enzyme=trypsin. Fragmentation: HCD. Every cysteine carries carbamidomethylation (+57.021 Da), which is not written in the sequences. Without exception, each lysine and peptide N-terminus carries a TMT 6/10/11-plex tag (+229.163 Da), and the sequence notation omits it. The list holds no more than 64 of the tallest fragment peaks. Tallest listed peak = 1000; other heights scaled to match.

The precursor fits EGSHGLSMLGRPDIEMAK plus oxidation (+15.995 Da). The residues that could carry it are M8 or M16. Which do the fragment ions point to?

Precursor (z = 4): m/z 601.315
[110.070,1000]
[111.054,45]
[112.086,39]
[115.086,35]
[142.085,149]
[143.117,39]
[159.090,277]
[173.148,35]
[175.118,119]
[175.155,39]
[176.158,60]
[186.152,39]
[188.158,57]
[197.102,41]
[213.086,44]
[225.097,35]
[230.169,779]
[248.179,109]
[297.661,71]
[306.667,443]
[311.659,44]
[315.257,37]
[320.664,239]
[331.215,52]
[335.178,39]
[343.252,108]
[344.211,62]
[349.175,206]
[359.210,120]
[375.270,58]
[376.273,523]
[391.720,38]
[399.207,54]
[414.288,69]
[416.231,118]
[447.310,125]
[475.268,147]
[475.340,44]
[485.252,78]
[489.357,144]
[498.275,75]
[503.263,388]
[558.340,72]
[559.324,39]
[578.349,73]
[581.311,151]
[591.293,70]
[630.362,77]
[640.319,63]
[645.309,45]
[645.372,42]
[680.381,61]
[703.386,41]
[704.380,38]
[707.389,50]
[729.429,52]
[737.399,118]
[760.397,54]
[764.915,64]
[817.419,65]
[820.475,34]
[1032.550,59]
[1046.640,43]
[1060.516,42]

Ion(s) y3 at 578.349, y4 at 707.389 and y7 at 1032.550: match for M8, no match for M16. Position of the modification: M8. Written out: EGSHGLSM(ox)LGRPDIEMAK.

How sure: 0.99
Ions assigned: {"110.070": "imm. H", "230.169": "tag ion", "376.273": "y1", "503.263": "b3", "320.664": "b4²⁺", "349.175": "b5²⁺", "475.268": "a3", "447.310": "y2", "359.210": "b1", "416.231": "b2", "485.252": "b3-H2O", "578.349": "y3", "640.319": "b4", "1032.550": "y7", "331.215": "a1", "707.389": "y4", "311.659": "b4-H2O²⁺", "213.086": "int PD", "197.102": "int SH-CO", "112.086": "imm. R-NH3", "225.097": "int SH", "820.475": "y5"}